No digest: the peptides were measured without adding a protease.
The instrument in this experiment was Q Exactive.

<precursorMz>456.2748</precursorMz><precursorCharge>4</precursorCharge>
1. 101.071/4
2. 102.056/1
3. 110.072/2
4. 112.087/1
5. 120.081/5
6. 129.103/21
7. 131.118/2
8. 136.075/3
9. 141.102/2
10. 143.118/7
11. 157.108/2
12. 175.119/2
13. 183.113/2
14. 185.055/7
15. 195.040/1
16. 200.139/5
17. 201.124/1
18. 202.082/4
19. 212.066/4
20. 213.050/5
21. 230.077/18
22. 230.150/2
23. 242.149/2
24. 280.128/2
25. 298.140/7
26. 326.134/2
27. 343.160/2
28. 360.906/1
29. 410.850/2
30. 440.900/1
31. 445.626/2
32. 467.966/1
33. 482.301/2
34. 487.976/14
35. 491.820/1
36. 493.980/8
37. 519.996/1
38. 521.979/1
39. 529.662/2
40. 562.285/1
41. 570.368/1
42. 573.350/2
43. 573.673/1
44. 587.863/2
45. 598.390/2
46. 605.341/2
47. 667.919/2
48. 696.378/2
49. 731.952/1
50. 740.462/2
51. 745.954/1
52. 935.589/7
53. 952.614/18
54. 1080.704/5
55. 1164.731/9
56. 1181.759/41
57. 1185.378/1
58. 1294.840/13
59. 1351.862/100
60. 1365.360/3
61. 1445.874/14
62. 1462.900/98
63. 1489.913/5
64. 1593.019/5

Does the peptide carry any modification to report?
No modifications to list.

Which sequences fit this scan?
{"DNIQGITKPAIRRLAR": "confident"}

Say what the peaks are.
101.071 [immonium Q], 112.087 [immonium R-NH3], 157.108 [y1-H2O], 175.119 [y1], 202.082 [a2], 212.066 [b2-H2O], 213.050 [b2-NH3], 230.077 [b2], 230.150 [internal TK], 242.149 [internal IQ], 326.134 [b3-NH3], 343.160 [b3], 360.906 [y9³⁺], 493.980 [y13³⁺], 667.919 [y12-NH3²⁺], 731.952 [y13-NH3²⁺], 740.462 [y13²⁺], 935.589 [y8-NH3], 952.614 [y8], 1080.704 [y9], 1164.731 [y10-NH3], 1181.759 [y10], 1294.840 [y11], 1351.862 [y12], 1462.900 [y13-NH3], 1593.019 [y14]

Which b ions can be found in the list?
b2 and b3.